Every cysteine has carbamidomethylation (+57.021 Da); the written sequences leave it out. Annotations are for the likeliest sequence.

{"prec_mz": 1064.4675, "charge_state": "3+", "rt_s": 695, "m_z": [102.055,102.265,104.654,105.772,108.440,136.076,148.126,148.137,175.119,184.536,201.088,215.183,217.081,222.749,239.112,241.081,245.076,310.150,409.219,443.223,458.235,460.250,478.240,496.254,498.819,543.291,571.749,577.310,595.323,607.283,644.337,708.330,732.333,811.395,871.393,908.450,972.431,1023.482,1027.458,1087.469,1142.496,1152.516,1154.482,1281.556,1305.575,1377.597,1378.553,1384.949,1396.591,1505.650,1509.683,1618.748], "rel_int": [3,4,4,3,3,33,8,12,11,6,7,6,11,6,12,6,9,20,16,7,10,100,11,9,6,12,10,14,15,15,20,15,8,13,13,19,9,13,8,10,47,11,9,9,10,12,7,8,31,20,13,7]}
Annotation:
y1 +R: 175.119
y4 +PST: 460.250
y5 +M[Oxidation]: 607.283
y6 +T: 708.330
y7 +Y: 871.393
y8 +T: 972.431
y9 +D: 1087.469
b2 +TH: 239.112
b3 +A: 310.150
b4 +V: 409.219
b5 +S: 496.254
b6 +V: 595.323
b8 +SE: 811.395
b10 +TD: 1027.458
b11 +D: 1142.496
b11^2: 571.749
b12 +Y: 1305.575
b14 +AE: 1505.650
b15 +I: 1618.748
y4-NH3: 443.223
y5-CH4SO: 543.291
y6-CH4SO: 644.337
y8-CH4SO: 908.450
y10-CH4SO: 1152.516
y11-CH4SO: 1281.556
y12-CH4SO: 1396.591
b5-H2O: 478.240
b6-H2O: 577.310
internal AE: 201.088
internal SE: 217.081
internal DE: 245.076
imm E: 102.055
imm Y: 136.076
Candidates, best first: {"THAVSVSETDDYAEIIDEEDTYTM[Oxidation]PSTR": "confident"}
Modifications: oxidation on M24
Formula: C133H203N33O56S
Theoretical neutral mass: 3190.3772 Da
Residues the ladder does not order: T1-H2, S7-E8, T9-D10, A13-E14, I16-E19, P25-T27

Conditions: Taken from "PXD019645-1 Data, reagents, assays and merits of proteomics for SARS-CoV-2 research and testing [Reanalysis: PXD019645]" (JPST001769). Protease used: trypsin. Source instrument: Orbitrap Fusion Lumos.